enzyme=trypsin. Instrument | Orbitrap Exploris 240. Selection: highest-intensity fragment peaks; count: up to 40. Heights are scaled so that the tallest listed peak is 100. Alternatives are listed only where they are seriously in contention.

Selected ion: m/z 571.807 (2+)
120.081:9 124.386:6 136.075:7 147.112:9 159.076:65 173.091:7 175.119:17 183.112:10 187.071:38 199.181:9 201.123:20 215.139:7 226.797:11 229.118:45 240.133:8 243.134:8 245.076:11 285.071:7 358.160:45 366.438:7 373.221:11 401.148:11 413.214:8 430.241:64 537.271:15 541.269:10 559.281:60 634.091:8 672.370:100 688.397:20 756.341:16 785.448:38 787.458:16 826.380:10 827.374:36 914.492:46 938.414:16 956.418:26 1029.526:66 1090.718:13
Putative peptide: LDELLEGPTR
ID confidence: 0.99
Lower-ranked matches: n/a
PTMs: none; Calculated monoisotopic mass: 1141.5979 Da; Explained intensity: 70%; Cleavages seen: 8 of 9; Observed mass: 1141.599 Da; Order not fixed by the main ion series: P8-T9
Labelled peaks:
672.370,y6
1029.526,y9
159.076,internal EG-28
430.241,y4
559.281,y5
914.492,y8
358.160,b3
229.118,b2
785.448,y7
187.071,internal EG
201.123,a2
175.119,y1
373.221,y3
245.076,internal DE
541.269,y5-18
243.134,internal EL
413.214,y4-17
215.139,internal EL-28